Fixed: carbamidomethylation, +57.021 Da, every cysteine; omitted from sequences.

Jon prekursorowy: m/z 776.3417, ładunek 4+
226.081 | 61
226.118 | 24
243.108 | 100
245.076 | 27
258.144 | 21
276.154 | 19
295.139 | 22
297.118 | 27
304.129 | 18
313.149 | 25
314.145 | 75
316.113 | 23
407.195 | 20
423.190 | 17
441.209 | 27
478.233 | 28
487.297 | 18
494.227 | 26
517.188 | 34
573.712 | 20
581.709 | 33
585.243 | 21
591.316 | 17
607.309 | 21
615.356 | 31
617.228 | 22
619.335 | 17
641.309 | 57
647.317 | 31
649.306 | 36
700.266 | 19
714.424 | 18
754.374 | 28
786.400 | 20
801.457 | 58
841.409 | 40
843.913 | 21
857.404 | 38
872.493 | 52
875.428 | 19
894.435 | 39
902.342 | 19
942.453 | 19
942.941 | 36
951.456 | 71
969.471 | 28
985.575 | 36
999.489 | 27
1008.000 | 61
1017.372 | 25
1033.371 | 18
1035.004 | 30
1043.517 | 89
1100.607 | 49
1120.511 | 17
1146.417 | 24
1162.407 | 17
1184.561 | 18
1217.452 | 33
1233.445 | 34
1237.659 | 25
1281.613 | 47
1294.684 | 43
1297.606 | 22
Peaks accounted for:
ion	m/z
y2	276.15
y3	407.20
y4	478.23
y5	591.32
y6	754.37
y7	841.41
y8	969.47
y10	1184.56
y11	1281.61
y11(2+)	641.31
b5	585.24
b6	700.27
b9	1033.37
b9(2+)	517.19
b10	1162.41
b10(2+)	581.71
b11	1233.45
b11(2+)	617.23
y2-H2O	258.14
y8-H2O	951.46
internal-GPA	226.12
internal-PSQ-H2O	295.14
internal-PSQ	313.15
internal-ADE	316.11
internal-PSQQ	441.21
Candidate: NSM(ox)HVDM(ox)ADEAYSIGPAPSQQSYLAMEK
Estimated probability: 0.99
Chemical formula: C130H200N34O48S3 | Theoretical neutral mass: 3101.3416 Da | Precursor error: -1.3 ppm | Bond coverage: 14 of 27 | Protein: Methylcrotonoyl-CoA carboxylase subunit alpha, mitochondrial (Mccc1, Q99MR8) | Protein positions: 81-108 | Organism: Mus musculus | Observed mass: 3101.338 Da

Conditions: Species of origin: Mus musculus. Co-immunoprecipitation proteomics from mouse hearts to examine interaction partners of BCKDH complex component DBT and of MCCA in wild type versus mitolnc-deficient mice. Specific antibody pull-downs are compared with IgG control pull-downs, with three biological replicates per group, each analysed as several runs. Sample conditions: genotype: wild type; treatment: anti-MCCA antibody pull-down. The sample was digested using trypsin. Instrument used: Q Exactive. Fragmentation used: HCD.